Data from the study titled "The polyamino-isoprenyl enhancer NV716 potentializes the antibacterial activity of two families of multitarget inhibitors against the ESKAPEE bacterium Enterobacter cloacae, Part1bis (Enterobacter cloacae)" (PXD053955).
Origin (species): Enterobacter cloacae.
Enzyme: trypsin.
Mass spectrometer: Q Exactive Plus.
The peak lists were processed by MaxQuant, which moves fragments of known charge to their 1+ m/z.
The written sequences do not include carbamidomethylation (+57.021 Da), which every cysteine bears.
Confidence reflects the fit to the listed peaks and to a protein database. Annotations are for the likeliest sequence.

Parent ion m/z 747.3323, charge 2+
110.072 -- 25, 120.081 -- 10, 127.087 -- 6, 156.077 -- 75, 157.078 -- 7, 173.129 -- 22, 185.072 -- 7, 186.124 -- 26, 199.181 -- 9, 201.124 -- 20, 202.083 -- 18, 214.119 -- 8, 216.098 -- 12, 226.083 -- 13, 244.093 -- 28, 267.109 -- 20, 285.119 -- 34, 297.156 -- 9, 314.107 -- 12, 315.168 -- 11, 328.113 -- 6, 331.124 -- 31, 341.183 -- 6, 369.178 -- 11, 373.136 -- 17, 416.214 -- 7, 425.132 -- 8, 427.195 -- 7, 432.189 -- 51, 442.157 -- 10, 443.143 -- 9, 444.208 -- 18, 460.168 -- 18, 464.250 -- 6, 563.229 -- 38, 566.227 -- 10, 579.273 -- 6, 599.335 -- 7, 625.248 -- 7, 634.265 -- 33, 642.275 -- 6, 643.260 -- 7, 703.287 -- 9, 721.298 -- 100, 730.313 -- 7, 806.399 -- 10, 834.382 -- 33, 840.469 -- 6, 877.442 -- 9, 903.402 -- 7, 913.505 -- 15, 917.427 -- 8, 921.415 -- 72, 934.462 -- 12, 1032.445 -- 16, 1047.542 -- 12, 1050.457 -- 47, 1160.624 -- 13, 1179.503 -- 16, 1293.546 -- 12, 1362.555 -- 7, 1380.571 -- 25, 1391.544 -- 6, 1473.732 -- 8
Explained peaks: y1+ +H = 156.077, y2+ +E = 285.119, y3+ +F = 432.189, y4+ +M = 563.229, y5+ +A = 634.265, y6+ +S = 721.298, y7+ +I = 834.382, y8+ +S = 921.415, y9+ +E = 1050.457, y10+ +E = 1179.503, y11+ +N = 1293.546, y12+ +S = 1380.571, b2+ +IS = 201.124, b3+ +N = 315.168, b4+ +E = 444.208, y2-H2O+ = 267.109, y6-H2O+ = 703.287, y8-H2O+ = 903.402, y9-H2O+ = 1032.445, y12-H2O+ = 1362.555, b3-H2O+ = 297.156, b6-H2O+ = 642.275, b6-NH3+ = 643.260, a2+ = 173.129, a4+ = 416.214, SN internal = 202.083, NE-CO internal = 216.098, NE-H2O internal = 226.083, NE internal = 244.093, SNE internal = 331.124, NEE internal = 373.136, SNEE internal = 460.168, H immonium = 110.072, F immonium = 120.081
Candidate sequences:
1) ISNEESISAMFEH, 0.99
Intensity explained: 76%; Bonds covered: 12 of 12; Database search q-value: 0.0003; Protein: Ribose-phosphate pyrophosphokinase (prs, A0A0P8J226); Observed mass: 1492.650 Da; Stretches of unproven order: none